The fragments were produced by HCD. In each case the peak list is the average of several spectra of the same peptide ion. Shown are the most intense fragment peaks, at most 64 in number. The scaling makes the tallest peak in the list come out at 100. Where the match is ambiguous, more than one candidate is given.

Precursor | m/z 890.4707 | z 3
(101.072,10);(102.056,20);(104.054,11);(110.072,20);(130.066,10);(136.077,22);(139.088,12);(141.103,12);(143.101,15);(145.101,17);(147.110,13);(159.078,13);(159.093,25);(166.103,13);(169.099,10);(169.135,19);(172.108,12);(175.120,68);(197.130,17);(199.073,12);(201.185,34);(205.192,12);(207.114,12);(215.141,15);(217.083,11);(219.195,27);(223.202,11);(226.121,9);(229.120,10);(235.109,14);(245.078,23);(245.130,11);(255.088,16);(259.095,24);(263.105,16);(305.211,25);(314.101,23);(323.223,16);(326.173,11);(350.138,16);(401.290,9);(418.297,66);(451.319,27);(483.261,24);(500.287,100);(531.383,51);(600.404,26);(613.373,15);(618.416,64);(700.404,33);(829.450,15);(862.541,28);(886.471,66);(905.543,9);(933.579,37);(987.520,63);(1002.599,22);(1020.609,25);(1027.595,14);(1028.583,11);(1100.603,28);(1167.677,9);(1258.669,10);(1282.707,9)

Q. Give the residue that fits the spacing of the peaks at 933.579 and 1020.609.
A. gap=87.030; residue=serine (S); residue mass=87.032

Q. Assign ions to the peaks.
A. y4 500.287; y1 175.120; b1 418.297; y8 886.471; b3 618.416; y9 987.520; b2 531.383; b6 933.579; y6 700.404; y10 1100.603; b5 862.541; b3-18 600.404; b7 1020.609; whole tag 305.211; y4-17 483.261; int DE 245.078; b7-18 1002.599; Imm-E 102.056; int PV-28 169.135; int PV 197.130; int SFD 350.138; int FD 263.105; y5 613.373; y7 829.450; int LT 215.141; int SF 235.109; int AS 159.078; int ES-18 199.073; int SF-28 207.114; int ES 217.083; int PF 245.130; int PVE 326.173; int VE 229.120; y12 1258.669; b9 1282.707; b8 1167.677

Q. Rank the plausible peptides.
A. [iTRAQ8plex]-LLSPFASFDESALTGESIPVER
Assignment confidence: very strong
Could also be: none

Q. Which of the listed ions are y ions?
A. y1, y4, y5, y6, y7, y8, y9, y10 and y12.

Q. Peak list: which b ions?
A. b1, b2, b3, b5, b6, b7, b8 and b9.

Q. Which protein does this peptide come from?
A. Zinc/cadmium/lead-transporting P-type ATPase (zntA, P37617), residues 275 to 296.

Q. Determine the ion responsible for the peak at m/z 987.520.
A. At m/z 987.520: y9, corresponding to the last 9 residues (TGESIPVER), charge 1+.